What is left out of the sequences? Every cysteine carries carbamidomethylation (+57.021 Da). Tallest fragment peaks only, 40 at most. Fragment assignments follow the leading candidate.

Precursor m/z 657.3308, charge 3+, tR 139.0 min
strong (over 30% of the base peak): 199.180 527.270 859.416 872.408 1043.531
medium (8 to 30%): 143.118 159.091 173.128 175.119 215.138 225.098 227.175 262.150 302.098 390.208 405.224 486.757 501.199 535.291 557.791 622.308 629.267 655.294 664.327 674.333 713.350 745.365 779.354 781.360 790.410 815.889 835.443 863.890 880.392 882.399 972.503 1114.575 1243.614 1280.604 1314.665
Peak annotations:
y1 +R: 175.12
y2 +S: 262.15
y3 +Q: 390.21
y4 +H: 527.27
y5 +F: 674.33
y6 +A: 745.37
y7 +N: 859.42
y8 +I: 972.50
y8++: 486.76
y9 +A: 1043.53
y10 +A: 1114.58
y10++: 557.79
y11 +E: 1243.61
y11++: 622.31
y12 +A: 1314.67
y16++: 872.41
b2 +LL: 227.18
y13-NH3++: 713.35
y16-NH3++: 863.89
a2: 199.18
internal N[Deamidated]GE: 302.10
Matches: {"LLN[Deamidated]GEQAEAAINAFHQSR": "95%"}
Chemical formula: C84H132N26O29
Matched intensity: 62%
Organism: Homo sapiens
Measured neutral mass: 1968.971 Da
Order taken from the database: N3-Q6

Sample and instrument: Derived from Homo sapiens. Sample conditions: strain: K562; treatment: none (nuclear proteome); extract: nuclear extract, FASP digest; method: label-free, SAX fractionation; fraction: SAX pH 6. Fragmentation was done with HCD.